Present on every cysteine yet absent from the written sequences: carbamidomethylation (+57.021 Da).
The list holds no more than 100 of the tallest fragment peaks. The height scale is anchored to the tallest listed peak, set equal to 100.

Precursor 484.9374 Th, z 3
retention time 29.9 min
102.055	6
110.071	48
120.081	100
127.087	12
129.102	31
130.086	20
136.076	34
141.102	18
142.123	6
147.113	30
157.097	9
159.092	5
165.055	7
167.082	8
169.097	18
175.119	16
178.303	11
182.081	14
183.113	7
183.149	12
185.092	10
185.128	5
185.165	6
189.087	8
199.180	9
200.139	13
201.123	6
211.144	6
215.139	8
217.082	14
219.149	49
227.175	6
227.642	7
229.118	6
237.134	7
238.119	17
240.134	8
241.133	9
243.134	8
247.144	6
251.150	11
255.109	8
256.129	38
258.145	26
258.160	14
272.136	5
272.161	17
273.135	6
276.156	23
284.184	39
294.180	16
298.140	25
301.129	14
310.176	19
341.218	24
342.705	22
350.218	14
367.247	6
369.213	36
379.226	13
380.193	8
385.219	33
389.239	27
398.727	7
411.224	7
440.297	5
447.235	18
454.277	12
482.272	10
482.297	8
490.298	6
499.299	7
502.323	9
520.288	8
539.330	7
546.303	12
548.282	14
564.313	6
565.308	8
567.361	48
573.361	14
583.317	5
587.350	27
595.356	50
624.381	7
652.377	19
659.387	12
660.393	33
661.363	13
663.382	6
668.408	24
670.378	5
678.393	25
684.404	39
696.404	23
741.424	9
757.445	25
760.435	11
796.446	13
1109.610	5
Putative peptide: VFPAELHLVHYK
Chance of being right: 99%
Modifications: none; Chemical formula: C71H105N17O16; Theoretical neutral mass: 1451.7925 Da; Precursor error: -1.5 ppm; Share of listed intensity explained: 30%; Source protein: Carbonic anhydrase (O3P69_006338, A0AAW0U2T6); Taxon: Scylla paramamosain; Measured neutral mass: 1451.790 Da; Residues the ladder does not order: V1-F2, A4-L6
Ion assignments:
- 102.055: Imm-E
- 110.071: Imm-H
- 120.081: Imm-F
- 129.102: y1-H2O
- 130.086: y1-NH3
- 136.076: Imm-Y
- 147.113: y1
- 219.149: a2
- 247.144: b2
- 298.140: int PAE
- 310.176: y2
- 350.218: int HLV
- 380.193: int ELH
- 398.727: y6 2+
- 411.224: int PAEL
- 447.235: y3
- 546.303: y4
- 548.282: int PAELH
- 659.387: y5
- 661.363: int PAELHL
- 796.446: y6
- 1109.610: y9
Probable second peptide in the scan: LDRPLTPSAIIEK (3+), giving b2 229.118, y2 276.156, b3 385.219, y3 389.239, b4 482.272, y4 502.323, y5 573.361, b5 595.356, y6 660.393, b6 696.404, y7 757.445

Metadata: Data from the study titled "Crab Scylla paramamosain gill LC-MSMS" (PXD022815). The sample was sourced from Scylla paramamosain. enzyme=trypsin. The spectra come from Orbitrap Fusion Lumos, and fragmentation was by HCD.